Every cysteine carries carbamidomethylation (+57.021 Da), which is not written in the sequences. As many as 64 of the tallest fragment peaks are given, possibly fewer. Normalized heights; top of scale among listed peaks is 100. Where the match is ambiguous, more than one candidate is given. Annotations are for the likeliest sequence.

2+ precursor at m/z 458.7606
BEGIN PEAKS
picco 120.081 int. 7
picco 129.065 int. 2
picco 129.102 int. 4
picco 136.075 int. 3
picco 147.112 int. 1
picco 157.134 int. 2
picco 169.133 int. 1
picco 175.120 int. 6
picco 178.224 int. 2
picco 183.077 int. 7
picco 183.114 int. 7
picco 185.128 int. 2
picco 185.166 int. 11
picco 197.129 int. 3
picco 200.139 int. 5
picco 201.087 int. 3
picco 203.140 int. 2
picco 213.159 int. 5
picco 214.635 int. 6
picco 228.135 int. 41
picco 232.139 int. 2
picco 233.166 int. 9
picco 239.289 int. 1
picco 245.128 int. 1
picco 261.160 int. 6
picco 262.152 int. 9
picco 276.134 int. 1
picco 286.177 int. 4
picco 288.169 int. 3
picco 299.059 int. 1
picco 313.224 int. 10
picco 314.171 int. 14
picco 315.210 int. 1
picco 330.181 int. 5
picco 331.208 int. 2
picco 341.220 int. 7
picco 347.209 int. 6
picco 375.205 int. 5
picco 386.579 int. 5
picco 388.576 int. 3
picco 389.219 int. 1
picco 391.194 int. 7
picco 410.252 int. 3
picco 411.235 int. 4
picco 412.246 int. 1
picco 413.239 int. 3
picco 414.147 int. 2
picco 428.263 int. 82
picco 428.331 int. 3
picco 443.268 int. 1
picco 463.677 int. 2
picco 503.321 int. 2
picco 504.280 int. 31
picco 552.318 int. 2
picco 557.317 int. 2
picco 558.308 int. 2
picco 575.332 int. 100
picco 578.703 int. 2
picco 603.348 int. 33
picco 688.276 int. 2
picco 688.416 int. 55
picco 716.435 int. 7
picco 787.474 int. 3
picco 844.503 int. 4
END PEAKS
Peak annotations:
- 175.120: y1
- 183.077: b2-H2O
- 201.087: b2
- 245.128: y2-NH3
- 262.152: y2
- 286.177: a3
- 314.171: b3
- 391.194: y3
- 413.239: b4
- 504.280: y4
- 603.348: y5
- 716.435: y6
- 787.474: y7
Leading candidate: [+42.0106]-SALVLESR
P(correct): 0.99
Elemental formula: C39H69N11O14
Calculated monoisotopic mass: 915.5025 Da
Cleavages seen: 7 of 7
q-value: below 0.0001
Likely co-fragmented peptide: AGVIFPVGR, 2+, precursor 458.28. Ions: b2 129.065, b3 228.135, y2 232.139, y3 331.208, b4 341.220, y4 428.263, y5 575.332, y6 688.416, y8 844.503

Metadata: Proteolytic enzyme: trypsin. The instrument was Orbitrap Fusion Lumos, and the fragmentation method was HCD.